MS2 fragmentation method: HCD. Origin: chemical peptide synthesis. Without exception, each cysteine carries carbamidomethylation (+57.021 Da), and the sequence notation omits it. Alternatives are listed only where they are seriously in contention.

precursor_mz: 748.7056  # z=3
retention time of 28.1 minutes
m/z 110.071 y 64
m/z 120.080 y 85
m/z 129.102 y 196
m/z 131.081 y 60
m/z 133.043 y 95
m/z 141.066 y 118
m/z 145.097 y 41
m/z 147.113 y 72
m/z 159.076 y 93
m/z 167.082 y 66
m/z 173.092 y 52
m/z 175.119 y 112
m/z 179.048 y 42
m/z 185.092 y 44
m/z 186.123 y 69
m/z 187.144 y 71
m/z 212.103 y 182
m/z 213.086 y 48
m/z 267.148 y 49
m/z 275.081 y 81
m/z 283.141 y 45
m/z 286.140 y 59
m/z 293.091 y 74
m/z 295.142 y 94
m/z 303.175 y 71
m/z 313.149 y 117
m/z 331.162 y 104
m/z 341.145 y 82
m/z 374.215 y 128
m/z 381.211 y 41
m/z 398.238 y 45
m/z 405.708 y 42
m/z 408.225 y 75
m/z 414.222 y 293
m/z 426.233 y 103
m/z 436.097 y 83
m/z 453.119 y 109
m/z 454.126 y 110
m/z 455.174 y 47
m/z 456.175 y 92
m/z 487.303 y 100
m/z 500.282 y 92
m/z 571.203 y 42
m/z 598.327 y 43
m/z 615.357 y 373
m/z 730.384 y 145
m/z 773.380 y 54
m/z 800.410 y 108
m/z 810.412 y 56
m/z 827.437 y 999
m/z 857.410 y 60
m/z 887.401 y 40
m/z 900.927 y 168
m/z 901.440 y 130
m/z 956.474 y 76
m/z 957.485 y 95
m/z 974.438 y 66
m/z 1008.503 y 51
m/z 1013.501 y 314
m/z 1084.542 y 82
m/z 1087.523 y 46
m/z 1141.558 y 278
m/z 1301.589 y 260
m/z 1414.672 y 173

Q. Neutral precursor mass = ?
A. The m/z less the proton mass (1.00728), all multiplied by 3, is 2243.095 Da.

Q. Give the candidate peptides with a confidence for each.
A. GTATLSNGKLCGAGEPDQLAQR
Match confidence: 99%
Next best: -

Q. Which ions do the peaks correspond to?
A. a2 = 131.081, immonium C(cam) = 133.043, b2-H2O = 141.066, internal TA-CO = 145.097, b2 = 159.076, internal TA = 173.092, y1 = 175.119, internal PD-CO = 185.092, internal GK = 186.123, b3-H2O = 212.103, internal PD = 213.086, y2 = 303.175, b4-H2O = 313.149, b4 = 331.162, internal PDQ = 341.145, y3 = 374.215, y7-NH3²⁺ = 405.708, y7²⁺ = 414.222, b5-H2O = 426.233, y4 = 487.303, y5-NH3 = 598.327, y5 = 615.357, y6 = 730.384, y15²⁺ = 800.410, y7-NH3 = 810.412, y7 = 827.437, y16²⁺ = 857.410, y17²⁺ = 900.927, y8 = 956.474, y18²⁺ = 957.485, y9 = 1013.501, y10 = 1084.542, y11 = 1141.558, y12 = 1301.589, y13 = 1414.672